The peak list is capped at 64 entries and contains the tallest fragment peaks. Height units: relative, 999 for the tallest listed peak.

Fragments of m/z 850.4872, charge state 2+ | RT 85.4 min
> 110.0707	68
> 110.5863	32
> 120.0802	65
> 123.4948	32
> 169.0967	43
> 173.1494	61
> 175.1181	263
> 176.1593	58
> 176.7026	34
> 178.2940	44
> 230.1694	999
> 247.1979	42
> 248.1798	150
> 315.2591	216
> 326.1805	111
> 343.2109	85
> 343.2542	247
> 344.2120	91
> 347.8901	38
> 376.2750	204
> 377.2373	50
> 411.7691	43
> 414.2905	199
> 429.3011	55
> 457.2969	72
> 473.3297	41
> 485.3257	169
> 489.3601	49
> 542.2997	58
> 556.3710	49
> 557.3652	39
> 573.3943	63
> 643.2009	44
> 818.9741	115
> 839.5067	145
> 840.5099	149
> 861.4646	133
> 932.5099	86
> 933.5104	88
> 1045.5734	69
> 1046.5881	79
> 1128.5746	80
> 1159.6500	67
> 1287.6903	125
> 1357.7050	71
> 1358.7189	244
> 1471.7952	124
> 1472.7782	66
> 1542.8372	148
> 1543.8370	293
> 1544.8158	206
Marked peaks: 175.1181 = y_1 | 230.1694 = tag ion | 315.2591 = a_1 | 326.1805 = y_3-NH3 | 343.2109 = y_3 | 343.2542 = b_1 | 414.2905 = b_2 | 485.3257 = b_3 | 542.2997 = y_5 | 556.3710 = b_4 | 839.5067 = y_8 | 840.5099 = y_8 isotope | 861.4646 = b_6 | 932.5099 = b_7 | 933.5104 = b_7 isotope | 1045.5734 = b_8 | 1357.7050 = y_13
Proposed sequence: (+229.16)-LAAAW(+3.99)DALIAQPAR
Conf.: 90%
Runners-up: -
Mods: a TMT 6/10/11-plex tag on the N-terminus and oxidation to kynurenine on W5 | Theoretical neutral mass: 1698.9620 Da | Error: -1.3 ppm | Matched intensity: 51% | Bonds covered: 10 of 13 | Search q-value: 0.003 | From protein: ADP-dependent glucokinase (Adpgk, Q8VDL4) | Residues: 57-70 | Protein's organism: Mus musculus | Precursor neutral mass: 1698.960 Da | Order not shown by the fragments: W5-D6, A10-Q11, P12-A13

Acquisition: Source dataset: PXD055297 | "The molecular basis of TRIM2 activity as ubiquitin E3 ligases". Organisms in this study: Homo sapiens and Mus musculus. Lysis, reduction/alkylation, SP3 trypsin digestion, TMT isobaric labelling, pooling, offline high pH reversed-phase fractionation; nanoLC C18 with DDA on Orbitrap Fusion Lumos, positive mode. Sample conditions: method: TMT isobaric labelling, high pH reversed-phase fractionation, nanoLC-MS/MS DDA; fraction: fraction 7. Protease: trypsin. Fragmentation method: HCD.